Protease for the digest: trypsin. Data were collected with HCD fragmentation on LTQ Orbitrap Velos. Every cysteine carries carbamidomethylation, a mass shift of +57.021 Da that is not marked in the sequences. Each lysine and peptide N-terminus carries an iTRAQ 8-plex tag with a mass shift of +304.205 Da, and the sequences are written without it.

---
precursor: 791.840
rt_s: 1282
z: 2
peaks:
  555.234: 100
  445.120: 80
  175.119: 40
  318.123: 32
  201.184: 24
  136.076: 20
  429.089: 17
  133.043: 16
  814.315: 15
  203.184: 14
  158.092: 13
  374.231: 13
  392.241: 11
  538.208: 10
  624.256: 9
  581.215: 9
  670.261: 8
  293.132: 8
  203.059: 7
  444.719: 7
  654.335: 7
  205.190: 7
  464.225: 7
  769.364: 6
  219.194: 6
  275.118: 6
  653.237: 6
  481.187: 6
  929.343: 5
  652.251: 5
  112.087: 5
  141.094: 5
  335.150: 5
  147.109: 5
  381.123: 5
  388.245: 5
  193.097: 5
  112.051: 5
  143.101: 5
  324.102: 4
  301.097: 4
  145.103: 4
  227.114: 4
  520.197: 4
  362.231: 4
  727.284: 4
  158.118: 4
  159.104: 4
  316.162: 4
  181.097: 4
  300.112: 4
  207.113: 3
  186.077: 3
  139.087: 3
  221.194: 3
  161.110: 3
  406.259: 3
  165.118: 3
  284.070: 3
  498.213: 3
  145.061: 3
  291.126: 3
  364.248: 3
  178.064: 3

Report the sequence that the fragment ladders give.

Precursor m/z 791.840, charge 2+, neutral mass 1581.665 Da.

From the C-terminus, the y series, with water plus one proton (19.018) as its origin:
y1 175.119: +156.101 = R
y2 335.150: +160.031 = C(+57.02)
y3 498.213: +163.063 = Y
y4 555.234: +57.021 = G
y5 670.261: +115.027 = tentatively D
y6 727.284: +57.023 = G
y7 814.315: +87.031 = S
y8 929.343: +115.028 = D
MH+ minus the last y ion: 653.33 = a gap consistent with W + Y, after taking off the terminal +304.21

The b series is read from the N-terminus and starts from a proton (1.007):
b1 392.241: +391.234 = S with the terminal +304.21
b3 654.335: +262.094 = a gap consistent with D + F, or M + M
b4 769.364: +115.029 = D

Partial sequence: S(262.094 Da)DSG(115.027 Da)GYCR.

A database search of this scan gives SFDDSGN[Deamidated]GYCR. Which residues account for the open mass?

- FD: calculated 262.095, observed 262.094
- N[Deamidated]: calculated 115.027, observed 115.027
Calculated mass 1581.667 Da; observed 1581.665 Da.

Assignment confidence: 99%
Fragment annotation: 112.087 (imm R-NH3), 133.043 (imm C(cam)), 136.076 (imm Y), 145.061 (int. SG), 158.092 (y1-NH3), 175.119 (y1), 318.123 (y2-NH3), 324.102 (int. YC), 335.150 (y2), 364.248 (a1), 381.123 (int. GYC), 392.241 (b1), 481.187 (y3-NH3), 498.213 (y3), 538.208 (y4-NH3), 555.234 (y4), 653.237 (y5-NH3), 654.335 (b3), 670.261 (y5), 727.284 (y6), 769.364 (b4), 814.315 (y7), 929.343 (y8)